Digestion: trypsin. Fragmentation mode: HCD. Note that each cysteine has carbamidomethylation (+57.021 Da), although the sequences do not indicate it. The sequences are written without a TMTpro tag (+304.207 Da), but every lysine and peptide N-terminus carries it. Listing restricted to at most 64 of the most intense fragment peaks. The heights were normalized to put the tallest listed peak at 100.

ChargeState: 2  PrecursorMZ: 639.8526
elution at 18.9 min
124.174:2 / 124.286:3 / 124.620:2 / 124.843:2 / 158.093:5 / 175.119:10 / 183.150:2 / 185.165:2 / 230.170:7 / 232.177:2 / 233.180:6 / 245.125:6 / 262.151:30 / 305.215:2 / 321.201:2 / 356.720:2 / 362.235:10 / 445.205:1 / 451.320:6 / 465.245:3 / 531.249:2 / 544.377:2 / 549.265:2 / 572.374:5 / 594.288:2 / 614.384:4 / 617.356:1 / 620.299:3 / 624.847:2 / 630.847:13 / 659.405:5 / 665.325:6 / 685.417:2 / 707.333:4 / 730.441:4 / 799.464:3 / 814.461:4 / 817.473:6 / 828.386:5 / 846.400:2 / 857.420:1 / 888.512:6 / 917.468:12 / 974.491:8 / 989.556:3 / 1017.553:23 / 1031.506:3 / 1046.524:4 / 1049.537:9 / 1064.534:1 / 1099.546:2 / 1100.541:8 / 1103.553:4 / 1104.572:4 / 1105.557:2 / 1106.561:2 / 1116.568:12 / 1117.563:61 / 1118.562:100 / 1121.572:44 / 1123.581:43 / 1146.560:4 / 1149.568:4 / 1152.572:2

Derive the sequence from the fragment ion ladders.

At charge 2+, a precursor m/z of 639.8526 gives a neutral mass of 1277.691 Da.

Start at 19.018 (water plus a proton) and follow the y series from the C-terminus:
y1 175.119: +156.101 = R
y2 262.151: +87.032 = S
y ion 549.265: +287.114 = a gap that could be T + W
y ion 620.299: +71.034 = A
y ion 707.333: +87.034 = S
y ion 917.468: +210.135 = a gap that could be L/I + P
Gap between the last y ion and the whole peptide (MH+): 361.23 = G with the terminal +304.21

b series, read from the N-terminus, beginning at a proton (1.007):
b1 362.235: +361.228 = G with the terminal +304.21
b3 572.374: +210.139 = a gap that could be L/I + P
b4 659.405: +87.031 = S
b5 730.441: +71.036 = A
b6 817.473: +87.032 = S
b7 888.512: +71.039 = A
b8 1017.553: +129.041 = E
Step from the final b ion to the whole peptide (MH+ - H2O): 243.13 = a gap that could be R + S

So far the sequence reads G[gap 210.139]SASAESR, with masses in place of the unread parts.

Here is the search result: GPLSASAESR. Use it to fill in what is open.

PL accounts for the 210.139 gap (calc. 210.137).
Its calculated mass is 1277.690 Da, and the precursor gives 1277.691.

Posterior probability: 0.99
What each peak is: 158.093 -> y1-NH3+; 175.119 -> y1+; 245.125 -> y2-NH3+; 262.151 -> y2+; 305.215 -> tag ion; 362.235 -> b1+; 445.205 -> y4-NH3+; 531.249 -> y5-H2O+; 544.377 -> a3+; 549.265 -> y5+; 572.374 -> b3+; 620.299 -> y6+; 630.847 -> precursor-H2O++; 659.405 -> b4+; 707.333 -> y7+; 730.441 -> b5+; 799.464 -> b6-H2O+; 817.473 -> b6+; 888.512 -> b7+; 917.468 -> y9+; 989.556 -> a8+; 1017.553 -> b8+